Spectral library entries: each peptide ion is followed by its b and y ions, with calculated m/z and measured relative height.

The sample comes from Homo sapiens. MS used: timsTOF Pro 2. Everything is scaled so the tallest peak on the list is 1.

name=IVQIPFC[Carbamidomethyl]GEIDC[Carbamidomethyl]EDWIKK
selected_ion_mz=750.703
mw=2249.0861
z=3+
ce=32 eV
Mass	Rel. Int.	ion
213.160	0.58	b2
341.218	0.93	b3
454.302	0.24	b4
489.739	0.48	y7^2
574.371	0.42	y4
696.827	0.30	y11^2
818.441	0.30	y6
850.376	0.31	y13^2
898.903	1.00	y14^2
955.445	0.52	y15^2
978.471	0.26	y7
1019.474	0.25	y16^2
1093.498	0.39	y8
1206.582	0.41	y9
1392.646	0.28	y11
$$$$

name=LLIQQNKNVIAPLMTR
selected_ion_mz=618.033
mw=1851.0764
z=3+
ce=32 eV
Mass	Rel. Int.	ion
227.175	0.31	b2
309.176	0.19	y5^2
407.207	0.56	y3
476.782	0.26	b8^2
526.317	0.40	b9^2
571.839	0.83	y10^2
596.377	0.36	b5
617.344	0.53	y5
618.377	0.11	b11^2
628.861	0.08	y11^2
688.381	0.66	y6
692.890	0.21	y12^2
710.420	0.16	b6
801.465	1.00	y7
813.461	0.08	y14^2
900.534	0.19	y8
952.557	0.18	b8
1051.626	0.39	b9
1142.671	0.23	y10
1164.710	0.10	b10
1235.747	0.10	b11
$$$$

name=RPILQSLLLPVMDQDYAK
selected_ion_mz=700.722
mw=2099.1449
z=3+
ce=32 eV
Mass	Rel. Int.	ion
348.214	0.52	b6^2
367.245	0.50	b3
404.756	0.27	b7^2
461.298	0.58	b8^2
496.240	0.26	y4
517.840	0.32	b9^2
533.747	1.00	y9^2
566.366	0.35	b10^2
590.289	0.39	y10^2
608.388	0.14	b5
624.299	0.27	y5
695.420	0.58	b6
739.326	0.33	y6
808.504	0.49	b7
810.919	0.27	y14^2
870.366	0.49	y7
921.588	0.49	b8
969.435	0.57	y8
1034.672	0.51	b9
1066.487	0.81	y9
1179.571	0.25	y10
1292.656	0.32	y11
$$$$

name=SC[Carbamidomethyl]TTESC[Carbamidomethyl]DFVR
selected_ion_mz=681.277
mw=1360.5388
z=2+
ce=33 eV
Mass	Rel. Int.	ion
248.070	0.58	b2
274.187	0.34	y2
349.118	1.00	b3
421.256	0.61	y3
536.283	0.85	y4
579.208	0.16	b5
666.240	0.58	b6
696.313	0.93	y5
783.345	0.75	y6
912.388	0.97	y7
1013.436	0.81	y8
1114.483	0.52	y9
$$$$

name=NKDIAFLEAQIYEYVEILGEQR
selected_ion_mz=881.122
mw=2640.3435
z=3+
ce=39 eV
Mass	Rel. Int.	ion
243.145	0.07	b2
301.666	0.15	y5^2
303.178	0.23	y2
432.220	0.14	y3
466.248	0.21	b8^2
471.256	0.12	b4
472.264	0.14	y8^2
489.242	1.00	y4
501.766	0.13	b9^2
542.293	0.13	b5
553.796	0.15	y9^2
565.796	0.28	b10^2
602.326	0.36	y5
622.338	0.06	b11^2
689.362	0.18	b6
703.869	0.13	b12^2
715.410	0.17	y6
768.391	0.13	b13^2
802.446	0.24	b7
844.452	0.44	y7
849.922	0.13	b14^2
899.457	0.03	b15^2
931.488	0.15	b8
943.521	0.25	y8
963.978	0.15	b16^2
977.002	0.05	y16^2
1002.525	0.06	b9
1106.584	0.24	y9
1130.584	0.08	b10
1235.627	0.15	y10
1243.668	0.14	b11
1398.690	0.10	y11
1406.731	0.03	b12
1511.774	0.05	y12
1535.774	0.06	b13
$$$$